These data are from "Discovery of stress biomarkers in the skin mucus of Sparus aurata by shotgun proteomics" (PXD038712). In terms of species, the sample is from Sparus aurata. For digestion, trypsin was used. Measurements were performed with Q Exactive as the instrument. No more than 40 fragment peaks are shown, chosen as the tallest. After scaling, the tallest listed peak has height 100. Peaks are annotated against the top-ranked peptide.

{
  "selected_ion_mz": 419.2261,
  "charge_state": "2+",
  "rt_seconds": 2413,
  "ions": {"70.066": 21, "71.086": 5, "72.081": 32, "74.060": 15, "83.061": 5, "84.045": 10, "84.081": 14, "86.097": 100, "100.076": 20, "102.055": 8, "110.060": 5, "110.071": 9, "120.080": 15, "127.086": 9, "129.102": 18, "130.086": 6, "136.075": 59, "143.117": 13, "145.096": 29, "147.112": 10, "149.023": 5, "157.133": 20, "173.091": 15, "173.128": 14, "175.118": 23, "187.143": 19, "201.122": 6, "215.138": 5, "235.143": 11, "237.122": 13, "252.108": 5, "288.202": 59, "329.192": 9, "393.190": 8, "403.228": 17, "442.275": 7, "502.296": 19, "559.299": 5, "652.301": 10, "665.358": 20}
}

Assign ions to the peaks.
y1 +R 175.118 | y2 +L 288.202 | y3 +D 403.228 | y4 +V 502.296 | y5 +Y 665.358 | b2 +AT 173.091 | a2 145.096 | immonium V 72.081 | immonium T 74.060 | immonium L/I 86.097 | immonium Y 136.075

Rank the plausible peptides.
ATYVDLR
Assignment confidence: firm, 99%